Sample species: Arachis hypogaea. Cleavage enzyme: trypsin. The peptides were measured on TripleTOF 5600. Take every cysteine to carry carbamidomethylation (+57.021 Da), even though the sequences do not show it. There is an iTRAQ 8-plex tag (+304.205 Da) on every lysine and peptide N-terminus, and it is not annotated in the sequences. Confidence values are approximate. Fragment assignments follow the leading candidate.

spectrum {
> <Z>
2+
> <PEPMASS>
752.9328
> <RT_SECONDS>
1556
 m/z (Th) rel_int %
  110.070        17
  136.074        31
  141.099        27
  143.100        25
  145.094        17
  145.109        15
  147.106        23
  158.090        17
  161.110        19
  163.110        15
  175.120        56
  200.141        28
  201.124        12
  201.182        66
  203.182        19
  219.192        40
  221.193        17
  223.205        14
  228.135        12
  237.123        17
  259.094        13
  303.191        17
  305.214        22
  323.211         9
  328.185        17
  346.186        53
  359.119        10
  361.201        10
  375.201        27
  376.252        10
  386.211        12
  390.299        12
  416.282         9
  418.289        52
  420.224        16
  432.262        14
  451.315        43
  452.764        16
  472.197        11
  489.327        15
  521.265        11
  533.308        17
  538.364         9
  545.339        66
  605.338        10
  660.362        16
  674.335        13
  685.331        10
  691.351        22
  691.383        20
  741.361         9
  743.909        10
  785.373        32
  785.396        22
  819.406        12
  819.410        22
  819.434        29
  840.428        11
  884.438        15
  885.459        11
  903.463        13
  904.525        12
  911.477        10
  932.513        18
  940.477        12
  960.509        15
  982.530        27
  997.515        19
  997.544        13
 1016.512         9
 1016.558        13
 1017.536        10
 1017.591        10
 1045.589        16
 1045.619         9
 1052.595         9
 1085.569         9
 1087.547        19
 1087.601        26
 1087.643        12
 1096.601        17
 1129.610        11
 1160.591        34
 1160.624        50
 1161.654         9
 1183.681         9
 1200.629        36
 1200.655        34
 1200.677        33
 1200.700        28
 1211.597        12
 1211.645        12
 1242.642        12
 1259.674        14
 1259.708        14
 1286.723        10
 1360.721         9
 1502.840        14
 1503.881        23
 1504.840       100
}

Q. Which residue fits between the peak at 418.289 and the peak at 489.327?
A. Delta = 71.038; match: alanine (A) (residue mass 71.037).

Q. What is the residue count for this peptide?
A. Residues: 11.

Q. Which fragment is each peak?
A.
* 175.120 = y1
* 432.262 = y4
* 545.339 = y5
* 660.362 = y6
* 903.463 = y8
* 1016.512 = y9
* 1087.547 = y10
* 418.289 = b1
* 489.327 = b2
* 960.509 = b6
* 1160.624 = b8
* 158.090 = y1-NH3
* 386.211 = y7-H2O++
* 885.459 = y8-H2O
* 390.299 = a1

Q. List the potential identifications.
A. LALNEDLSIGR
Est. probability: 0.99

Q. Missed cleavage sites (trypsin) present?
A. Count: 0.

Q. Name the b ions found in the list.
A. b1, b2, b6 and b8.